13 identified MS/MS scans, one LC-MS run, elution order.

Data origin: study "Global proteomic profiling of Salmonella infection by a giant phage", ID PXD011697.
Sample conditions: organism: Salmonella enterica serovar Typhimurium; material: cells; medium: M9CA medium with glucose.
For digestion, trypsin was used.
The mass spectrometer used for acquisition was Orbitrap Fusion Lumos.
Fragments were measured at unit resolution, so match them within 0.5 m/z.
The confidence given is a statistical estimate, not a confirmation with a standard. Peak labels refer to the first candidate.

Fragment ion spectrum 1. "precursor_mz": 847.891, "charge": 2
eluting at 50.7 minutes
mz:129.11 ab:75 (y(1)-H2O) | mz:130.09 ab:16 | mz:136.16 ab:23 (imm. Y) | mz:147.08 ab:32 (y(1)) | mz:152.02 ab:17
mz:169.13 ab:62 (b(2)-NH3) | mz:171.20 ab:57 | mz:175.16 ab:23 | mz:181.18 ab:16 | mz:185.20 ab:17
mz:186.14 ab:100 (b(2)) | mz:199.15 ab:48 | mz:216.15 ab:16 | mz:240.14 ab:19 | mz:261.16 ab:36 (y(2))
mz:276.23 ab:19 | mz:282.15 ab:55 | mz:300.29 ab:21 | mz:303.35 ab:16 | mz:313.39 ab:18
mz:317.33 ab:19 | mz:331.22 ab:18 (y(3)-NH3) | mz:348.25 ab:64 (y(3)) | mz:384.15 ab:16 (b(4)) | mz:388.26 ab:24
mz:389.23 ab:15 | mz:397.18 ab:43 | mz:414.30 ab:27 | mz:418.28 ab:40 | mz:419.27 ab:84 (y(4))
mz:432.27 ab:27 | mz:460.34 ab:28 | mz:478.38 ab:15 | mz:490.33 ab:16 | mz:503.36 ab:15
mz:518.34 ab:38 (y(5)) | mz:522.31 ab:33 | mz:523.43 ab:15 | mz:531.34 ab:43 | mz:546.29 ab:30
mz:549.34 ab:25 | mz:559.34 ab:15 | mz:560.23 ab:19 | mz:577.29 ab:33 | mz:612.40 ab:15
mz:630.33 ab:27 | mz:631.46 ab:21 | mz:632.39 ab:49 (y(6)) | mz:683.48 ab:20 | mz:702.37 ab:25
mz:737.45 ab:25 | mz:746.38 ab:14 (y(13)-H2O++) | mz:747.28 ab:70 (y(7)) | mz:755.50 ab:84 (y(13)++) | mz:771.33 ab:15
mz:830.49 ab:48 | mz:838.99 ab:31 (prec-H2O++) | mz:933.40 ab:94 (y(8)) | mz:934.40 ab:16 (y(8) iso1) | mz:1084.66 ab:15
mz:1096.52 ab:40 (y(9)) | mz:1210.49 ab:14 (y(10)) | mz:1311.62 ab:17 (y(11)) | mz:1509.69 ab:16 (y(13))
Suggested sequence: GQPTTNYWDNVASNK
Reliability: almost certain
Calculated monoisotopic mass: 1693.7696 Da; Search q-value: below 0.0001

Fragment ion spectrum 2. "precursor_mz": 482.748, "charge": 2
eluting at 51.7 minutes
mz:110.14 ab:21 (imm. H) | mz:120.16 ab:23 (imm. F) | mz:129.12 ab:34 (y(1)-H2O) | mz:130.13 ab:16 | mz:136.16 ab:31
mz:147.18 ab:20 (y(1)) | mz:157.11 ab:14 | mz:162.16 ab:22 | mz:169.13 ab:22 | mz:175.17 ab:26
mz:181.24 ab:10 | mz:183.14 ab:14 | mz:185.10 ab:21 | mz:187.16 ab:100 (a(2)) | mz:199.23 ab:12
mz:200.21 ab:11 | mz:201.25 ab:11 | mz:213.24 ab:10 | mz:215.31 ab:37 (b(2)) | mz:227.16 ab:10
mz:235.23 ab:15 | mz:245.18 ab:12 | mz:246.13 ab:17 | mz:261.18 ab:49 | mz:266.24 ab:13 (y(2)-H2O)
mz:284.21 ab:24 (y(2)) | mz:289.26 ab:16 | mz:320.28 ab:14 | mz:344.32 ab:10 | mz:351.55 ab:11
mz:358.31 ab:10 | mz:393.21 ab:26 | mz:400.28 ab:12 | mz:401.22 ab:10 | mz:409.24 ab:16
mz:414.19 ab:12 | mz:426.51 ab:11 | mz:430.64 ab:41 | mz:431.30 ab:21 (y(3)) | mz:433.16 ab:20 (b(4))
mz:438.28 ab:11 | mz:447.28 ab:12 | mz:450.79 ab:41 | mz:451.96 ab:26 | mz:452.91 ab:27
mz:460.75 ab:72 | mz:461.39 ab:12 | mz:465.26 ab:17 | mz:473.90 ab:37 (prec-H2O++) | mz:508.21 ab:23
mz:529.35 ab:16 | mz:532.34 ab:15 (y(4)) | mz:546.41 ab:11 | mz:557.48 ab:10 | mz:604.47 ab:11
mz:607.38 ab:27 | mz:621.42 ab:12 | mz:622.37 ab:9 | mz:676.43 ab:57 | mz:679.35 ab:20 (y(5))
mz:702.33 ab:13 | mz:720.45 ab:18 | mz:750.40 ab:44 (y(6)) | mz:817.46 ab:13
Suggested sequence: DVAFTFHK
Reliability: almost certain
Calculated monoisotopic mass: 963.4814 Da; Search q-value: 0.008

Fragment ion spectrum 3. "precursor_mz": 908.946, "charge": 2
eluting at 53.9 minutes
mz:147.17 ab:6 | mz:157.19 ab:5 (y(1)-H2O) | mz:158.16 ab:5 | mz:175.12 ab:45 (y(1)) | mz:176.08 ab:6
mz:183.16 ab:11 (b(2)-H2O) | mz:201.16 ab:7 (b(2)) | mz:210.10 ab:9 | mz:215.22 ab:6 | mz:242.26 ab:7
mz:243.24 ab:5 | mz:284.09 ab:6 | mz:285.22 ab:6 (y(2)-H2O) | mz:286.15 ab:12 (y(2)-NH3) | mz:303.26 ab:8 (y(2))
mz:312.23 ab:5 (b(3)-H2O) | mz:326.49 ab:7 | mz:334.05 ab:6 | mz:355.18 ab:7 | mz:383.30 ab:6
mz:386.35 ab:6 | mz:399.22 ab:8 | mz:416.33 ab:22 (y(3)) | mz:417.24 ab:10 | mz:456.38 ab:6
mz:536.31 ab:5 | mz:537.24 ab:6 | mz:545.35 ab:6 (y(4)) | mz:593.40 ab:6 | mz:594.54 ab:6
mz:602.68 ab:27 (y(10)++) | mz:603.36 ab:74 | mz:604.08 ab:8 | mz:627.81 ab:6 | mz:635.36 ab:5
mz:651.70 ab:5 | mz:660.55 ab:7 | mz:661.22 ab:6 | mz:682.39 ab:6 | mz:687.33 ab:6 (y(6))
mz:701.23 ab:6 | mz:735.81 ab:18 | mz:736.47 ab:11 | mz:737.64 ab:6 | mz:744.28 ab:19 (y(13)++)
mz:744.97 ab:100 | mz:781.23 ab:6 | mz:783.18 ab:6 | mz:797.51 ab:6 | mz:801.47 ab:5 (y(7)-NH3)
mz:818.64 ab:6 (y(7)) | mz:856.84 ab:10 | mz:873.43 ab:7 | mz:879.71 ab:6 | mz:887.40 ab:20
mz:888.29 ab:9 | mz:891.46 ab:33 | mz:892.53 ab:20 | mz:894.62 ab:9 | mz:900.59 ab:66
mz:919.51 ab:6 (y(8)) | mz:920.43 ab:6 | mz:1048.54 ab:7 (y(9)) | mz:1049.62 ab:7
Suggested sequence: LSEPADRETMAAELQR
Reliability: almost certain
Calculated monoisotopic mass: 1815.8785 Da; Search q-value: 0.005

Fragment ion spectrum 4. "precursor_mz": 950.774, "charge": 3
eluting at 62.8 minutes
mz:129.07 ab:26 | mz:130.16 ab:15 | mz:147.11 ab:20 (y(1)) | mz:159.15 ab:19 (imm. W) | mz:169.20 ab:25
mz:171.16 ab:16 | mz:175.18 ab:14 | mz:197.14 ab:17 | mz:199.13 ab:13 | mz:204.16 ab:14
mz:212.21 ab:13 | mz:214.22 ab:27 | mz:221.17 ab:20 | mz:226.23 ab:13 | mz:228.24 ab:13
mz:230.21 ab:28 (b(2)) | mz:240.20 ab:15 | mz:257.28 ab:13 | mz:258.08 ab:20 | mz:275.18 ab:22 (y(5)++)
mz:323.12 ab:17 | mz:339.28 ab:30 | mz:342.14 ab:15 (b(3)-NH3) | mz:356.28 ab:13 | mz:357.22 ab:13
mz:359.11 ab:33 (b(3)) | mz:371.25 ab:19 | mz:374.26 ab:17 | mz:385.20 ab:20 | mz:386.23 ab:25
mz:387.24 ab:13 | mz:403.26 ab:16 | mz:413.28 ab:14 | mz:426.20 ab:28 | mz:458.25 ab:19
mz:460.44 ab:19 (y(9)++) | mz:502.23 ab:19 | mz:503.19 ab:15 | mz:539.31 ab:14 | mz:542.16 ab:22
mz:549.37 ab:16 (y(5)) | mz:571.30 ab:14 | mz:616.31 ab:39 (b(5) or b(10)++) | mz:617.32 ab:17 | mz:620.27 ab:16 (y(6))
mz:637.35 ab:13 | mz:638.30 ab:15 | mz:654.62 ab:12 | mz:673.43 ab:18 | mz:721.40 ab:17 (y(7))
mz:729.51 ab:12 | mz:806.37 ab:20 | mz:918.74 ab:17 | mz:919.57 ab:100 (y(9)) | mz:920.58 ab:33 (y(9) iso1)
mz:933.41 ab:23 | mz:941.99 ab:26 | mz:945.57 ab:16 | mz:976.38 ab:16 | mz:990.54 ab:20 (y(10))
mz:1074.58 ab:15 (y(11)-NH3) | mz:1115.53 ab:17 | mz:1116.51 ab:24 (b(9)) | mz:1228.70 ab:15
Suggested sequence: DNEWAVYTHDSSDPAATAPTTASTTLK
Reliability: highly likely
Calculated monoisotopic mass: 2849.2992 Da; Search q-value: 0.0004

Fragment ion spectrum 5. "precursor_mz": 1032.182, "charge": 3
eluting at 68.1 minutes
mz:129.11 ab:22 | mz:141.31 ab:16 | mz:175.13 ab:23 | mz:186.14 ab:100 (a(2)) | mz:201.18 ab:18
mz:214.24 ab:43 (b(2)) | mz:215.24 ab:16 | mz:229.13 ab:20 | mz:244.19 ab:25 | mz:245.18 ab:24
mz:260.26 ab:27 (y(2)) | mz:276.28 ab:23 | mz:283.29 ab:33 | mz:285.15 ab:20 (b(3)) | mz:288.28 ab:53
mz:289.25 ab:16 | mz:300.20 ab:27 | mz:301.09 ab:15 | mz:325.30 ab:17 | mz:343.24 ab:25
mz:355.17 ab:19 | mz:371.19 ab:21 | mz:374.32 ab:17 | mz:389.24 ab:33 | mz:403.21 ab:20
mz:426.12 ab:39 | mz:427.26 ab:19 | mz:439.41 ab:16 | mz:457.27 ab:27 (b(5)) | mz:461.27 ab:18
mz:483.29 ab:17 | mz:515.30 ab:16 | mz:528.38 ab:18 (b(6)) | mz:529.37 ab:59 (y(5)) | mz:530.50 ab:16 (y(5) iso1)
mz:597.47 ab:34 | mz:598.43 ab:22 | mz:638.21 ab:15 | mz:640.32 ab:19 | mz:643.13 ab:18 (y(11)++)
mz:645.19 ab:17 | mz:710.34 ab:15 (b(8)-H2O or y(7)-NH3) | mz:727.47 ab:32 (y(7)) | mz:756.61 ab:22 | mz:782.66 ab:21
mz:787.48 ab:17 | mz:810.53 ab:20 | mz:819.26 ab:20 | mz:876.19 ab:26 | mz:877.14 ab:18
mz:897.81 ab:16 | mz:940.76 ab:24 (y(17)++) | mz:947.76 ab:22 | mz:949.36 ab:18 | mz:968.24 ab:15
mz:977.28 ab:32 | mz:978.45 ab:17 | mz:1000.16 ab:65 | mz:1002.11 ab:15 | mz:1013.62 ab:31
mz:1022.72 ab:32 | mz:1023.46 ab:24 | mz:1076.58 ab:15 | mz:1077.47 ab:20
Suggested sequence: NVAGDAAEVSSITKPGAEIHEYQPTPGDIK
Reliability: highly likely
Calculated monoisotopic mass: 3093.5255 Da; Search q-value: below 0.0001

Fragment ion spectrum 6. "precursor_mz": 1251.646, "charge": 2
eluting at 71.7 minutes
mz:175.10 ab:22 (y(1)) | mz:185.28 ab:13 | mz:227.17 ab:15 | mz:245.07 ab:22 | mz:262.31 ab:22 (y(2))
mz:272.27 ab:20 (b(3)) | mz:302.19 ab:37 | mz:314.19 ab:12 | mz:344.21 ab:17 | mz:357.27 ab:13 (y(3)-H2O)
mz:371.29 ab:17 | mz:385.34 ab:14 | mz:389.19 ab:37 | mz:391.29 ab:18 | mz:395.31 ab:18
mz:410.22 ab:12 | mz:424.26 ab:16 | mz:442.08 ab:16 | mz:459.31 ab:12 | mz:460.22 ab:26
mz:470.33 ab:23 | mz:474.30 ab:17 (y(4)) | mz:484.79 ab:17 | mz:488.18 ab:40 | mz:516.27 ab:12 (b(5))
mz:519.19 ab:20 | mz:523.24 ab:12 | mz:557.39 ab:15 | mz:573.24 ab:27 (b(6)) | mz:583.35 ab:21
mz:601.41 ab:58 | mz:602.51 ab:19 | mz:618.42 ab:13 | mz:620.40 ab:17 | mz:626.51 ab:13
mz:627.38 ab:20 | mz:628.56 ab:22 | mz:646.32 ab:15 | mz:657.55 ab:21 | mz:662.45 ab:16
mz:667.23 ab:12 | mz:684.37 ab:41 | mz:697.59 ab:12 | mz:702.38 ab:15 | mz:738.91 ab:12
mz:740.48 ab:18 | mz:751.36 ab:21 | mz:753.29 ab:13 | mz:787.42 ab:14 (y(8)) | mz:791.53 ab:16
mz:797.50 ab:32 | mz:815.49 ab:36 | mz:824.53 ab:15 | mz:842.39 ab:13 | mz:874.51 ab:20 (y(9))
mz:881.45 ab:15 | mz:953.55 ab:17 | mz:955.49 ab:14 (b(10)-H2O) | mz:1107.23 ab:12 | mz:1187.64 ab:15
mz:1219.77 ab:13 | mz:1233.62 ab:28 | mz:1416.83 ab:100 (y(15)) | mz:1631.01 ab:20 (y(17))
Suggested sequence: SAIPM[+15.9949]GSVLTLPATGSESNAGAVISR
Reliability: highly likely
Calculated monoisotopic mass: 2501.2796 Da; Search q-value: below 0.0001

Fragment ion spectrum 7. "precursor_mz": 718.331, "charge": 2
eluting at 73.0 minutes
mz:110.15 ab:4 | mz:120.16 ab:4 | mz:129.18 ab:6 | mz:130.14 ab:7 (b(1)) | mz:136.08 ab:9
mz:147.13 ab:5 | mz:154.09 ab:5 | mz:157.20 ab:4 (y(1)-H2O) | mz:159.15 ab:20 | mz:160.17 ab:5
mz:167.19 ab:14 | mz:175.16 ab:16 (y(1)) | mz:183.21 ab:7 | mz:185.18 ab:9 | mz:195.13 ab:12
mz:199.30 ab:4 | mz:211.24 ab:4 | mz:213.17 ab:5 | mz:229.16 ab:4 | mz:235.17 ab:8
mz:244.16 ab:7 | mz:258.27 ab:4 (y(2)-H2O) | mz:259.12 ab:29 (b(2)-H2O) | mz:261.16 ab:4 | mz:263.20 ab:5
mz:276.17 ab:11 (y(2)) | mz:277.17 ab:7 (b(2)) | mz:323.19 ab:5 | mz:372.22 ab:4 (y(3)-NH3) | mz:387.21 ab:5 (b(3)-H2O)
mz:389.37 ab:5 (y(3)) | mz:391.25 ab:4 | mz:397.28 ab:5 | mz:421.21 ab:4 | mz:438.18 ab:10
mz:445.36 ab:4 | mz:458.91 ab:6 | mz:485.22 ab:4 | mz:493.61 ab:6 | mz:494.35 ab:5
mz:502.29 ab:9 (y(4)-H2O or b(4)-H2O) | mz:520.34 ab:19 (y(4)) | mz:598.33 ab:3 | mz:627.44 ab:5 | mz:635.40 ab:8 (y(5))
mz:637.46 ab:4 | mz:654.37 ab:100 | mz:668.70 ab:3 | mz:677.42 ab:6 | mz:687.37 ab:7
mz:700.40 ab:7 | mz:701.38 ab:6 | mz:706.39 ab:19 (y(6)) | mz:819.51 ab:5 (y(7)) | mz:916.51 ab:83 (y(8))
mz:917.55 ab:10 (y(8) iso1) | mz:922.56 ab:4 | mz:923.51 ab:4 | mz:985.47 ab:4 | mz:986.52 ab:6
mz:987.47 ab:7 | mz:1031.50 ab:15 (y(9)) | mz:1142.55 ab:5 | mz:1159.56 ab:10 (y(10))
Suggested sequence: [+42.0106]-SM[+15.9949]QDPIADMLTR
Reliability: almost certain
Calculated monoisotopic mass: 1434.6483 Da; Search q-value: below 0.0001

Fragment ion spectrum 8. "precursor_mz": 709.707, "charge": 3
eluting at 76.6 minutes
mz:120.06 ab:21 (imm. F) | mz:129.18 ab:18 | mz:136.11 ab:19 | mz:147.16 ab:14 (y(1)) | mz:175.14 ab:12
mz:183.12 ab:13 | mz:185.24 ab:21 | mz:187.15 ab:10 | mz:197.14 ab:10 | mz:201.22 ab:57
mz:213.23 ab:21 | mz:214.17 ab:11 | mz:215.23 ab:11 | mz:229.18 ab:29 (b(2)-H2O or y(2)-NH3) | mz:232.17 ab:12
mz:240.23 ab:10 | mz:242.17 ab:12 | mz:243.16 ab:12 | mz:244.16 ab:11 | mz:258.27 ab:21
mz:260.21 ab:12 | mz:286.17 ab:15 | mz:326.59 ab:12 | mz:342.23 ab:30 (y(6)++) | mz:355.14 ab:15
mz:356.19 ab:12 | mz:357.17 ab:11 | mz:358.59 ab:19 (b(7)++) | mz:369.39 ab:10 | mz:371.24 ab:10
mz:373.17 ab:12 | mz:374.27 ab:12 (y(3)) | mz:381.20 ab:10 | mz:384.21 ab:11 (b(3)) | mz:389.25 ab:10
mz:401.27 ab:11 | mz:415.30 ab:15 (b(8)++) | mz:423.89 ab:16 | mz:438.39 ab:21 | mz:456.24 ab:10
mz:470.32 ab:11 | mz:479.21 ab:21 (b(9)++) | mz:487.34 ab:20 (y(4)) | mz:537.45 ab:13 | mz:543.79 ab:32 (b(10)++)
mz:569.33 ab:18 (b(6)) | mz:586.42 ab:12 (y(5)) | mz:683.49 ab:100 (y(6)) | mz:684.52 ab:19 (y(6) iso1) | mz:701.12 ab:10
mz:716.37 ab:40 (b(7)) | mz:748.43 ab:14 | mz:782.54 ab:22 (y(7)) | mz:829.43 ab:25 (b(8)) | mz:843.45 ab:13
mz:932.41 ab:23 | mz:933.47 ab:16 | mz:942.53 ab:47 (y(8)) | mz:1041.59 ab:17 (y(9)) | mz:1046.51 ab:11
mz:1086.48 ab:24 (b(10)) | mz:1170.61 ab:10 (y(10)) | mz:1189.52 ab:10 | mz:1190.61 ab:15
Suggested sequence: FVHGGAM[+15.9949]LQEVC[+57.0215]VPVLQVK
Reliability: almost certain
Calculated monoisotopic mass: 2126.1017 Da; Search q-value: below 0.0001

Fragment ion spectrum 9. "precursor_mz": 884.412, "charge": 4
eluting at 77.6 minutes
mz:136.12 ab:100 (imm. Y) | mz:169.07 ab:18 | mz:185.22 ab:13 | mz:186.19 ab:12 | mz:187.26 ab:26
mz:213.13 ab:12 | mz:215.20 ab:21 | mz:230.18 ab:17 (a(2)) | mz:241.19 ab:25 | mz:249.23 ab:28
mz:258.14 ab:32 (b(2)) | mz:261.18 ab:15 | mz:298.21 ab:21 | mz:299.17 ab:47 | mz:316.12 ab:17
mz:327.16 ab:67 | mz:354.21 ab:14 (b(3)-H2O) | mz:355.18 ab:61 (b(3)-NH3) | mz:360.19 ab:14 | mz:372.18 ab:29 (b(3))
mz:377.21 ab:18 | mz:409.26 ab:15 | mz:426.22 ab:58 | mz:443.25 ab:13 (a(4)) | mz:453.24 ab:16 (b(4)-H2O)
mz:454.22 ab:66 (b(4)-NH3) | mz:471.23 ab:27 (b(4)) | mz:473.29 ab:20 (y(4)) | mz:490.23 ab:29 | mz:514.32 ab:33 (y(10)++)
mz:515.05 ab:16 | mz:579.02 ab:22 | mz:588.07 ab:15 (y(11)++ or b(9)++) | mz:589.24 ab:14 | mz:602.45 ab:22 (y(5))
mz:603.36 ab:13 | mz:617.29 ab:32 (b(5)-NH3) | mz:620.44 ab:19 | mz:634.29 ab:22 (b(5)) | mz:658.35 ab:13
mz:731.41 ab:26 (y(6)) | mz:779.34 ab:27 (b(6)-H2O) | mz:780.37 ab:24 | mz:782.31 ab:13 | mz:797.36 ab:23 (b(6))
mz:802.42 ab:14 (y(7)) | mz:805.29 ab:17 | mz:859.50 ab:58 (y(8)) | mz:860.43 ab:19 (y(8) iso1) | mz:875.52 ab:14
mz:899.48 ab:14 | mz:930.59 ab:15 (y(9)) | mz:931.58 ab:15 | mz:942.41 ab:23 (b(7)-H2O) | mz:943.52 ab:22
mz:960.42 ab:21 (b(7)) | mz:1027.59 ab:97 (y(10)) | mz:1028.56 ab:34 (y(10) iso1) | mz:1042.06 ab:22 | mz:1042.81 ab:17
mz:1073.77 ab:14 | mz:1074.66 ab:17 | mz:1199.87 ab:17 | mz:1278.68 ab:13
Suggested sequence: QENVYYYITTLNENYHM[+15.9949]PAM[+15.9949]PAGAEEGIRK
Reliability: almost certain
Calculated monoisotopic mass: 3533.6232 Da; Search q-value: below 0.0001

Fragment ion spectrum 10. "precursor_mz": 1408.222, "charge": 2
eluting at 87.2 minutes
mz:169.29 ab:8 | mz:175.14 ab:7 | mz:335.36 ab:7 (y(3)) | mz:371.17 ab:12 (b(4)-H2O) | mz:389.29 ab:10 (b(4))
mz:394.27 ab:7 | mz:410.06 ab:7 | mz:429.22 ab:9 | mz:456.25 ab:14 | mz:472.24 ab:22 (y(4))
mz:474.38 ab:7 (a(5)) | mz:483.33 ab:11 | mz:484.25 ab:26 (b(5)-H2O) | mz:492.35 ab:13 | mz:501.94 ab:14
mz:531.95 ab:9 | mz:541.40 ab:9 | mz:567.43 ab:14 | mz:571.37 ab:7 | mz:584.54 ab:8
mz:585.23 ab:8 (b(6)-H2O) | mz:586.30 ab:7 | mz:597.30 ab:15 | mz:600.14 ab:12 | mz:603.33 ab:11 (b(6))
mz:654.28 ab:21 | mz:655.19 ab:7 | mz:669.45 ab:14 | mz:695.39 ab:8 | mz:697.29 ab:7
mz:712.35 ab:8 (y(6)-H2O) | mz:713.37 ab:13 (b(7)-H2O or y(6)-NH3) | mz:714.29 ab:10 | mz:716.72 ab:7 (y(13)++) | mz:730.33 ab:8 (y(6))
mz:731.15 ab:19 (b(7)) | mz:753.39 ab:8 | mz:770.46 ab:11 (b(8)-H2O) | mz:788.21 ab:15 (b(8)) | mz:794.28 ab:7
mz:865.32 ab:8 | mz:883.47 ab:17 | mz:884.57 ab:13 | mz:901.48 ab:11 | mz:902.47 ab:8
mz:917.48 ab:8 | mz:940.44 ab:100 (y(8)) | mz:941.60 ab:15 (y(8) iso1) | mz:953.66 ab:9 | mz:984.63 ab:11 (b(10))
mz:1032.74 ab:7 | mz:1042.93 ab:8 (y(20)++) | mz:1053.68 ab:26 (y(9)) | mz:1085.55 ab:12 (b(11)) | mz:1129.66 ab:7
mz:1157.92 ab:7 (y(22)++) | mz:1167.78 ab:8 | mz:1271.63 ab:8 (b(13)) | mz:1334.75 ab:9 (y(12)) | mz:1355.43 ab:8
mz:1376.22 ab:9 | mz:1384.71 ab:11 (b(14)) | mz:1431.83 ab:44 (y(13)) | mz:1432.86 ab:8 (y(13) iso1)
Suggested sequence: EGMALTQGPVTGELPPALLPIEEHGMK
Reliability: almost certain
Calculated monoisotopic mass: 2814.4296 Da; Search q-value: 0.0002

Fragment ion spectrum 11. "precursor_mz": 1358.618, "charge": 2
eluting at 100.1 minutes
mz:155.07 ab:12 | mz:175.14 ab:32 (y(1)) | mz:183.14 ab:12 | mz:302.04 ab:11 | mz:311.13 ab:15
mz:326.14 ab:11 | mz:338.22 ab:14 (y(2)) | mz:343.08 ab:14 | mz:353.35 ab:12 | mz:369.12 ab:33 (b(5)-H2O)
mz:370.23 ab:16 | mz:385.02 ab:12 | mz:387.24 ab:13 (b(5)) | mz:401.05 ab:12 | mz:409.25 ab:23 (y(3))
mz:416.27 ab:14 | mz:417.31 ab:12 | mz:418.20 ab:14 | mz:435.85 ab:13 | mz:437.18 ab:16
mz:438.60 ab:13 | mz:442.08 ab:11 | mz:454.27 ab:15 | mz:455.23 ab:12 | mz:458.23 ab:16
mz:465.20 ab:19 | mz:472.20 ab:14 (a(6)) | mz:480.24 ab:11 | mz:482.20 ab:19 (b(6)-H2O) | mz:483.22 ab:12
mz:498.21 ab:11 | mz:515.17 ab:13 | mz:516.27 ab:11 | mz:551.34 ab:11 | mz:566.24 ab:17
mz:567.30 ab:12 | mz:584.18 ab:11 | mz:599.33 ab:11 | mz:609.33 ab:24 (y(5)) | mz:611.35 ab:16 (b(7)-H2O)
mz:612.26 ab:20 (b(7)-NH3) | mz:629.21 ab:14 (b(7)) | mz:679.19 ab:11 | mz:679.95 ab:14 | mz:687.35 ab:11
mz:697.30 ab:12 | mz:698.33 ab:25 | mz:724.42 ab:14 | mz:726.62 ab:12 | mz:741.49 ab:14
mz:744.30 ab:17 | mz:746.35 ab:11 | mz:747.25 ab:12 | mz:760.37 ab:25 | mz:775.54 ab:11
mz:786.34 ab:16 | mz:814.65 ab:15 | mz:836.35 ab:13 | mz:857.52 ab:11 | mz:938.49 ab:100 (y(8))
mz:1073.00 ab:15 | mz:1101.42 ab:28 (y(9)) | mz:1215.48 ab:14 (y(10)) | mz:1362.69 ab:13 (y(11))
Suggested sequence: GGGNTIEYFVNTTFNYPTMAEAYR
Reliability: highly likely
Calculated monoisotopic mass: 2715.2275 Da; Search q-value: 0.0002

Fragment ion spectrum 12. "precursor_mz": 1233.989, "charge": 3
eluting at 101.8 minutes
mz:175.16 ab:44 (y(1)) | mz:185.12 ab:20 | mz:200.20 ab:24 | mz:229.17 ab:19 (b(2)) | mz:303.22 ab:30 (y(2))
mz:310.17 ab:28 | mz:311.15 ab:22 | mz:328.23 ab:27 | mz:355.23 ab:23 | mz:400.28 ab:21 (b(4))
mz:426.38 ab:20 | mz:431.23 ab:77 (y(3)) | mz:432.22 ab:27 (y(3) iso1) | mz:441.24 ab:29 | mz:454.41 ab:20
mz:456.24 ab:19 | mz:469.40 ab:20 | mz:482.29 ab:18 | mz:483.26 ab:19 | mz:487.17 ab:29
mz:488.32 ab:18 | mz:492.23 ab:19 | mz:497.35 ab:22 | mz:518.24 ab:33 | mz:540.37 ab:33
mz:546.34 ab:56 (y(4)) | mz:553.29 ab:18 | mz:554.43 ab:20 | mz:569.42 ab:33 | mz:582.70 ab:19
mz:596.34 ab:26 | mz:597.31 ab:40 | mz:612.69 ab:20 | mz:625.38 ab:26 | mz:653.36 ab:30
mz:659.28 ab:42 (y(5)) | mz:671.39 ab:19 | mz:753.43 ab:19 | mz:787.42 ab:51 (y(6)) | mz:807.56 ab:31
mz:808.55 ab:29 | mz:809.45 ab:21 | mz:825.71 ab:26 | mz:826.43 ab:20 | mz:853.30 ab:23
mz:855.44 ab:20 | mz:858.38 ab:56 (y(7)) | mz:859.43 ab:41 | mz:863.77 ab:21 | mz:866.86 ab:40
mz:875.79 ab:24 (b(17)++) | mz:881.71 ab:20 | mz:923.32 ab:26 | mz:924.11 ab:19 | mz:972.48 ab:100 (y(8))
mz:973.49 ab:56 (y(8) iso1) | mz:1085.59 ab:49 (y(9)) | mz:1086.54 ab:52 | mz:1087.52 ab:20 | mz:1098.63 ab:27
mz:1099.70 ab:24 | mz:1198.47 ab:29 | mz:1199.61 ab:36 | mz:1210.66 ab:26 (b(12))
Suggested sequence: LDGNNVGEAALRPSQQVLLQAQQALLNAQIDQQR
Reliability: highly likely
Calculated monoisotopic mass: 3698.9452 Da; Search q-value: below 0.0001

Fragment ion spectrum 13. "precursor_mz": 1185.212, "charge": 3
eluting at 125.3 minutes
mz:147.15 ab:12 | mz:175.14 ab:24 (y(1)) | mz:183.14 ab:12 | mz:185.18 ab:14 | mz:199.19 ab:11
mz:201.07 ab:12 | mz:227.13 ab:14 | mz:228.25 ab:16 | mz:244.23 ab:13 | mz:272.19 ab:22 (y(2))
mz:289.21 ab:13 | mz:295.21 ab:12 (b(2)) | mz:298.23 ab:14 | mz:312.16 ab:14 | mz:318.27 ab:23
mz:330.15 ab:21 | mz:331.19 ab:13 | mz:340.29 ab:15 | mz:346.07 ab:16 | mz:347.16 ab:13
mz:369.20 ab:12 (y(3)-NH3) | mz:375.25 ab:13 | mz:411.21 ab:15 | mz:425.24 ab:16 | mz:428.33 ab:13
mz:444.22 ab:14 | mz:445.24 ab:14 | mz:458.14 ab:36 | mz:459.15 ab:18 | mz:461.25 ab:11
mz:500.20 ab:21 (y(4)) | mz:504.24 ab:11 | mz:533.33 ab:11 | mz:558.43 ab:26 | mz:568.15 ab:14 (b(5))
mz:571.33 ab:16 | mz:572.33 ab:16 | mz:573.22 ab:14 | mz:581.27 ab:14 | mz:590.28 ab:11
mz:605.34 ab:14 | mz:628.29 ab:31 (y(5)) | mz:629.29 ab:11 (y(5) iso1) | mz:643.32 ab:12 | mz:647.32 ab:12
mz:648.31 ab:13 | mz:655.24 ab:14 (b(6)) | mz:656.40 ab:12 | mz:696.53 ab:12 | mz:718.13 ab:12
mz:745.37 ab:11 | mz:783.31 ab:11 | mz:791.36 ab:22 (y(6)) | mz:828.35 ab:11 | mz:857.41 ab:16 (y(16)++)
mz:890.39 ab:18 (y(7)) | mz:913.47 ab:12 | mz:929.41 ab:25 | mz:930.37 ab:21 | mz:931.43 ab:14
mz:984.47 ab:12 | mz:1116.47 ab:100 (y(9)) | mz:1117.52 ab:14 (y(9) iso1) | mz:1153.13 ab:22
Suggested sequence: FM[+15.9949]SDASIYAYLSM[+15.9949]EQAVADAGLAPEVYQNNPR
Reliability: highly likely
Calculated monoisotopic mass: 3552.6177 Da; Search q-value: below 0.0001